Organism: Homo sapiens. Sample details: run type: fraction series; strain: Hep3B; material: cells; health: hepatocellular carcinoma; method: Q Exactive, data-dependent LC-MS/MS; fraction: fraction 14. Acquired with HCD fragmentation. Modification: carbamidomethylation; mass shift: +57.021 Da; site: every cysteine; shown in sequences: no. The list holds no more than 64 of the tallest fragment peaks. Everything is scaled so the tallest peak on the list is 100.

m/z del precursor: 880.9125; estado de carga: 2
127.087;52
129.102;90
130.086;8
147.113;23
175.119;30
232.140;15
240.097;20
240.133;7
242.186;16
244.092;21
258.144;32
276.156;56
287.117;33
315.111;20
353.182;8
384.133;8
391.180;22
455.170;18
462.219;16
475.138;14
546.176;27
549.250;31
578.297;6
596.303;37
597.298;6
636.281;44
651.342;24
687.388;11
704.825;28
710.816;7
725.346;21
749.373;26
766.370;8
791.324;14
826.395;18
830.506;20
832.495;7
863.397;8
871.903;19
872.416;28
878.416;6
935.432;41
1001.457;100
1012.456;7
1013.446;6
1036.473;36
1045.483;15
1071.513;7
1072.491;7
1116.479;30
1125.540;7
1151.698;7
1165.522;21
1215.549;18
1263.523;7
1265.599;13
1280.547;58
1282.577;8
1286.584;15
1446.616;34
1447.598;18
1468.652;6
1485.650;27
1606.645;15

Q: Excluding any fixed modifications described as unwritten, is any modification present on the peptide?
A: Affirmative: cyclisation to pyroglutamate on the N-terminus.

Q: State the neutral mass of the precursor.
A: Subtract 1.00728 from the m/z and multiply the result by 2: 1759.810 Da.

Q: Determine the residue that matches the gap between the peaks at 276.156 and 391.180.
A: Gap 115.024: aspartate (D), residue mass 115.027.

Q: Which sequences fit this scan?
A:
1. [-17.0265]-QQLKDETGELSSADEK: 0.99

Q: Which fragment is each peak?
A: {"129.102": "y1-H2O", "130.086": "y1-NH3", "147.113": "y1", "240.097": "b2", "242.186": "internal-LK", "258.144": "y2-H2O", "276.156": "y2", "353.182": "b3", "391.180": "y3", "462.219": "y4", "549.250": "y5", "578.297": "b5-H2O", "596.303": "b5", "636.281": "y6", "704.825": "y13^2", "725.346": "b6", "749.373": "y7", "826.395": "b7", "871.903": "parent-H2O^2", "878.416": "y8", "935.432": "y9", "1012.456": "b9", "1036.473": "y10", "1125.540": "b10", "1165.522": "y11", "1263.523": "y12-NH3", "1280.547": "y12", "1282.577": "b12-NH3", "1468.652": "b14-NH3"}

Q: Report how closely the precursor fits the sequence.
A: The mass error is -0.4 ppm, as the calculated m/z is 880.9129.

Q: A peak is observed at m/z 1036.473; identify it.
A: m/z 1036.473 = y10; the last 10 residues (TGELSSADEK), charge 1+.

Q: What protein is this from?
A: Regulator of nonsense transcripts 1 (UPF1, Q92900), residues 589 to 604.